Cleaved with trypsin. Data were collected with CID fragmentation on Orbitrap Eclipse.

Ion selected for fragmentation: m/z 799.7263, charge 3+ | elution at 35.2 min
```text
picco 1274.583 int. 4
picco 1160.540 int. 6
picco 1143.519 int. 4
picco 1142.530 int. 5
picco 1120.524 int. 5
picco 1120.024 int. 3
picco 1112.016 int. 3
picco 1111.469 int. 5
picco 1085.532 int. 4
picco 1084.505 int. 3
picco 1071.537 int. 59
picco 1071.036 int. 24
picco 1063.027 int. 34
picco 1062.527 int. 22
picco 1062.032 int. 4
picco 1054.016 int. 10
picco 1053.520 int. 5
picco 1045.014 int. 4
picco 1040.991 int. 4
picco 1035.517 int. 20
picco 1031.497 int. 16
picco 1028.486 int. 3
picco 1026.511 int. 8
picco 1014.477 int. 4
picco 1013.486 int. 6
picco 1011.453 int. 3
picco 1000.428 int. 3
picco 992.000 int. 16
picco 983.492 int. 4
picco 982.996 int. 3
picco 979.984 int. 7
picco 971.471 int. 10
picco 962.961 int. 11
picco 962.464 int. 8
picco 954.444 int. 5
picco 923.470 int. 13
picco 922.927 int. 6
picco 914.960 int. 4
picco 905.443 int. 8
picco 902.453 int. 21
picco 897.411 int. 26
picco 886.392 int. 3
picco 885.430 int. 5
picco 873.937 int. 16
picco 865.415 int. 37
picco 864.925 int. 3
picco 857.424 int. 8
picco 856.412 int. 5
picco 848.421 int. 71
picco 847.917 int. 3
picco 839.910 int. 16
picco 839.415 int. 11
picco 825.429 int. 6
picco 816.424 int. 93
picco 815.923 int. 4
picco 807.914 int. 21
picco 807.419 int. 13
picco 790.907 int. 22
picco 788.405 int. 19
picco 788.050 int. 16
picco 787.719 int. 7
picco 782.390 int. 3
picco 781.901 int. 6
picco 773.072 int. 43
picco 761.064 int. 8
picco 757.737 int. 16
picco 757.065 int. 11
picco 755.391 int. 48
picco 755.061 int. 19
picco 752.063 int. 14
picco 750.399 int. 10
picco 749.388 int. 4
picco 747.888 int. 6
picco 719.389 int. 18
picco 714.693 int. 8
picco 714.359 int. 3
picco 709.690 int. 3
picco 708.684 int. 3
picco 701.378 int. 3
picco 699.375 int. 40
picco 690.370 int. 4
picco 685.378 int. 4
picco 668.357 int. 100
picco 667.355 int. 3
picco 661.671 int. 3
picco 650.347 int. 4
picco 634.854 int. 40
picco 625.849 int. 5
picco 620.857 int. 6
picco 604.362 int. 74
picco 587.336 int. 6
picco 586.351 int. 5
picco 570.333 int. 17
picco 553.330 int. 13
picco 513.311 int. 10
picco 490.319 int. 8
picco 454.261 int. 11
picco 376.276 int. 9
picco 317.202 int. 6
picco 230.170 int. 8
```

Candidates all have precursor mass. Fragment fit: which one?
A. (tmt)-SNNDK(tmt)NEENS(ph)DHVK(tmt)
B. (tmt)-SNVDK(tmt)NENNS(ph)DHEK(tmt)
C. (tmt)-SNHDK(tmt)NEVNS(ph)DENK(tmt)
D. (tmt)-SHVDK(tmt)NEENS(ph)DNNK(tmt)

Option D: (tmt)-SHVDK(tmt)NEENS(ph)DNNK(tmt). Matched b and y ions stand at 4 for A, 4 for B, 6 for C and 19 for D.

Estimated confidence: almost certain, 99%
Interpreted peaks: y1 +K(tmt) at 376.28; y2 +N at 490.32; y3 +N at 604.36; y4 +D at 719.39; y5 +S(ph) at 886.39; y6 +N at 1000.43; y10++ at 865.42; y11++ +D at 922.93; y13++ +HV at 1040.99; b1 +(tmt)-S at 317.20; b2 +H at 454.26; b3 +V at 553.33; b4 +D at 668.36; b5++ +K(tmt) at 513.31; b6++ +N at 570.33; b7++ +E at 634.85; b8++ +E at 699.38; b11++ +NS(ph)D at 897.41; b13++ +NN at 1011.45; y3-H2O at 586.35; y3-NH3 at 587.34; y4-H2O at 701.38; y5-H3PO4 at 788.41; y6-H3PO4 at 902.45; y7-H3PO4 at 1031.50; y7-H2O at 1111.47; y8-H3PO4 at 1160.54; y9-H3PO4 at 1274.58; y10-H3PO4++ at 816.42; y10-H2O++ at 856.41; y11-H3PO4++ at 873.94; y12-H3PO4++ at 923.47; y13-H3PO4++ at 992.00; b4-H2O at 650.35; b7-H2O++ at 625.85; b8-H2O++ at 690.37; b9-NH3++ at 747.89; b10-H3PO4++ at 790.91; b11-H3PO4++ at 848.42; b12-H3PO4++ at 905.44; b13-H3PO4++ at 962.46; cleaved tag at 230.17; b13-H3PO4++ 13C at 962.96